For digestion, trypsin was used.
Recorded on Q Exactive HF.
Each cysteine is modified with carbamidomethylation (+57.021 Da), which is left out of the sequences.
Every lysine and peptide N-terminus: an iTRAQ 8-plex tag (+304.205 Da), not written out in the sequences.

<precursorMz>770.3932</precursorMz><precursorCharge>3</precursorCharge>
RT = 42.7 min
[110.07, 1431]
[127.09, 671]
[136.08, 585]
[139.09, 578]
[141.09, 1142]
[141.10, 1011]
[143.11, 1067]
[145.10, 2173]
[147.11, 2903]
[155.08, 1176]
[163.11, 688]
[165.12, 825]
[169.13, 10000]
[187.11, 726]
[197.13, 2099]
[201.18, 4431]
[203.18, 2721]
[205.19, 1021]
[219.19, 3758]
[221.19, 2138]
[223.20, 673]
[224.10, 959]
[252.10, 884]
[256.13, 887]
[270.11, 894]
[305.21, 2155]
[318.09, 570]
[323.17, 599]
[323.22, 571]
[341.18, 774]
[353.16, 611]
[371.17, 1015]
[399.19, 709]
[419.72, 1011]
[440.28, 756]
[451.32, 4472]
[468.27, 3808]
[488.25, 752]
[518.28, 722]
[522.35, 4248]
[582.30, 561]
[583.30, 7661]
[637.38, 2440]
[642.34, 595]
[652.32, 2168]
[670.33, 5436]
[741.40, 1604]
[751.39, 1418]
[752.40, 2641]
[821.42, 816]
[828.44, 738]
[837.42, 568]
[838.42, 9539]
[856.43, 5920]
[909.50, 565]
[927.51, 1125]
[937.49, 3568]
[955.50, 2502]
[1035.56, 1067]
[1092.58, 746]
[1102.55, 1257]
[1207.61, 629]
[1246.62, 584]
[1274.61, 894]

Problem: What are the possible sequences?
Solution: YDSVSVFN(deam)GPVSDDAK [0.99]

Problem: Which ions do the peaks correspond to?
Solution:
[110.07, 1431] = n/a
[127.09, 671] = int GP-CO
[136.08, 585] = immonium Y
[139.09, 578] = n/a
[141.09, 1142] = n/a
[141.10, 1011] = n/a
[143.11, 1067] = n/a
[145.10, 2173] = n/a
[147.11, 2903] = n/a
[155.08, 1176] = int GP
[163.11, 688] = n/a
[165.12, 825] = n/a
[169.13, 10000] = int PV-CO
[187.11, 726] = int SV
[197.13, 2099] = int PV
[201.18, 4431] = n/a
[203.18, 2721] = n/a
[205.19, 1021] = n/a
[219.19, 3758] = n/a
[221.19, 2138] = n/a
[223.20, 673] = n/a
[224.10, 959] = n/a
[252.10, 884] = n/a
[256.13, 887] = n/a
[270.11, 894] = int N(deam)GP
[305.21, 2155] = intact tag
[318.09, 570] = n/a
[323.17, 599] = n/a
[323.22, 571] = n/a
[341.18, 774] = int GPVS
[353.16, 611] = n/a
[371.17, 1015] = n/a
[399.19, 709] = int PVSD
[419.72, 1011] = n/a
[440.28, 756] = a1
[451.32, 4472] = y1
[468.27, 3808] = b1
[488.25, 752] = n/a
[518.28, 722] = y7++
[522.35, 4248] = y2
[582.30, 561] = n/a
[583.30, 7661] = b2
[637.38, 2440] = y3
[642.34, 595] = a3
[652.32, 2168] = b3-H2O
[670.33, 5436] = b3
[741.40, 1604] = n/a
[751.39, 1418] = b4-H2O
[752.40, 2641] = y4
[821.42, 816] = y5-H2O
[828.44, 738] = a5
[837.42, 568] = n/a
[838.42, 9539] = b5-H2O
[856.43, 5920] = b5
[909.50, 565] = n/a
[927.51, 1125] = a6
[937.49, 3568] = b6-H2O
[955.50, 2502] = b6
[1035.56, 1067] = y7
[1092.58, 746] = y8
[1102.55, 1257] = n/a
[1207.61, 629] = y9
[1246.62, 584] = a9
[1274.61, 894] = b9

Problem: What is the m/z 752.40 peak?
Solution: The identity of the m/z 752.40 peak is y4: the last 4 residues (DDAK), charge 1+.

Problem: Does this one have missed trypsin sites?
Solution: No, none.